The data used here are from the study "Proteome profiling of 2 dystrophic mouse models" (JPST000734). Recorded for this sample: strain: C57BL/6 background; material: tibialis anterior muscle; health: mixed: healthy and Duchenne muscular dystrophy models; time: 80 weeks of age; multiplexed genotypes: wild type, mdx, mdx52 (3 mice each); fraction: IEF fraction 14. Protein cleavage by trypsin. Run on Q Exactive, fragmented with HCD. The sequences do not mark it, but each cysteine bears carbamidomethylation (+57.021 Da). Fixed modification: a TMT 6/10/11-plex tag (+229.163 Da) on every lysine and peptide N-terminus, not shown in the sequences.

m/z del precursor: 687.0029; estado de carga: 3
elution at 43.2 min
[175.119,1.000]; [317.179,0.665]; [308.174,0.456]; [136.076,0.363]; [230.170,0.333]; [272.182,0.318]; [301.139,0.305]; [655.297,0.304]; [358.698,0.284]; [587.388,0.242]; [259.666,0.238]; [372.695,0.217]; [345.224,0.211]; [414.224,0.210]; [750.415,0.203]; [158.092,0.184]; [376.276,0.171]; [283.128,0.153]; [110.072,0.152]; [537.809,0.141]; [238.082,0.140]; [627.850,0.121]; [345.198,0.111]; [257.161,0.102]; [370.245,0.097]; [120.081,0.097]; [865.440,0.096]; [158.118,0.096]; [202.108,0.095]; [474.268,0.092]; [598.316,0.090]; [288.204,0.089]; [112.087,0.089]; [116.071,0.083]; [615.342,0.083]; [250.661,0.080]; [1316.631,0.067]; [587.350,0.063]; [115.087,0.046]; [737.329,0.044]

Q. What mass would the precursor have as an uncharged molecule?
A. Result 2057.987 Da; calc: (m/z − 1.00728) × 3.

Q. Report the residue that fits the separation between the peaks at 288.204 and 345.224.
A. Peak-to-peak difference 57.020; matches glycine (G), residue mass 57.021.

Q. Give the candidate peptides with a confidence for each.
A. NRDQ[+0.9840]GTYEDYLEGLR
How sure: 0.98

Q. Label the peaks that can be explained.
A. imm R-NH3 112.087, imm Y 136.076, y(1)-NH3 158.092, y(1) 175.119, intact tag 230.170, b(2)²⁺ 250.661, y(2) 288.204, b(3)²⁺ 308.174, y(3) 345.224, b(4)²⁺ 372.695, y(4) 474.268, y(5) 587.350, b(3)-NH3 598.316, b(3) 615.342, b(9)²⁺ 655.297, y(6) 750.415, y(7) 865.440

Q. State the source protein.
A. Myosin light chain 6B (Myl6b, Q8CI43), residues 136 to 150.

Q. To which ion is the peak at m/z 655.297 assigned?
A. The identity of the m/z 655.297 peak is b(9)²⁺: the first 9 residues (NRDQGTYED), charge 2+.

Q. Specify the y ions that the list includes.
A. y1, y2, y3, y4, y5, y6 and y7.

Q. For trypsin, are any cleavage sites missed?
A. The chain stayed uncut after R2, which makes 1.